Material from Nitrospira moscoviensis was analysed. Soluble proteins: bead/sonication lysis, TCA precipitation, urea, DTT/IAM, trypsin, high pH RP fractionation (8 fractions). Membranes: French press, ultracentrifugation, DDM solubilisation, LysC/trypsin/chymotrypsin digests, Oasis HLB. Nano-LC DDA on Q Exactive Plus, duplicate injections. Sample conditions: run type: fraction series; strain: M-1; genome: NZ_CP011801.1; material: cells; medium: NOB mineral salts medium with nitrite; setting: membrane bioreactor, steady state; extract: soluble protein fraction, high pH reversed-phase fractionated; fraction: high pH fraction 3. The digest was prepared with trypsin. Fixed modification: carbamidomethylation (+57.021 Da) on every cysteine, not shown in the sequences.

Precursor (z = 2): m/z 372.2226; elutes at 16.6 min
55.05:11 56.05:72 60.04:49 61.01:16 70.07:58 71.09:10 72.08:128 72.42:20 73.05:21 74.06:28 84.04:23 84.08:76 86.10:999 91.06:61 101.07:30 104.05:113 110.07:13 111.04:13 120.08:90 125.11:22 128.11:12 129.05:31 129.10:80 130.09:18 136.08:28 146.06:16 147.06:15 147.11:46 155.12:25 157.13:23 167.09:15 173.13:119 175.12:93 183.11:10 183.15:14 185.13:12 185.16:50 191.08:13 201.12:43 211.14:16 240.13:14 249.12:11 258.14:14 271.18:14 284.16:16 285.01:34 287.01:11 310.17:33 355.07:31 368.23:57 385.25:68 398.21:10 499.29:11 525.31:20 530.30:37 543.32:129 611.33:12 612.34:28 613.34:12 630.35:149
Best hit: LSGTPLR (98%)
PTMs: none | Formula: C32H58N10O10 | Theoretical neutral mass: 742.4337 Da | Precursor mass error: -4.2 ppm | Backbone bonds with an ion: 5 of 6 | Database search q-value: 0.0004 | Source protein: HIT domain-containing protein (NITMOv2_0795, A0A0K2G8G5) | Protein positions: 129-135 | Organism: Nitrospira moscoviensis | Neutral mass: 742.431 Da | Residues whose order the peaks leave open: P5-L6
Interpreted peaks: 60.04 is Imm-S; 70.07 is Imm-P; 74.06 is Imm-T; 86.10 is Imm-L/I; 173.13 is a2; 175.12 is y1; 183.11 is b2-H2O; 183.15 is internal-PL-CO; 201.12 is b2; 211.14 is internal-PL; 240.13 is b3-H2O; 258.14 is b3; 271.18 is y2-NH3; 368.23 is y3-NH3; 385.25 is y3; 525.31 is y5-H2O; 543.32 is y5; 612.34 is y6-H2O; 630.35 is y6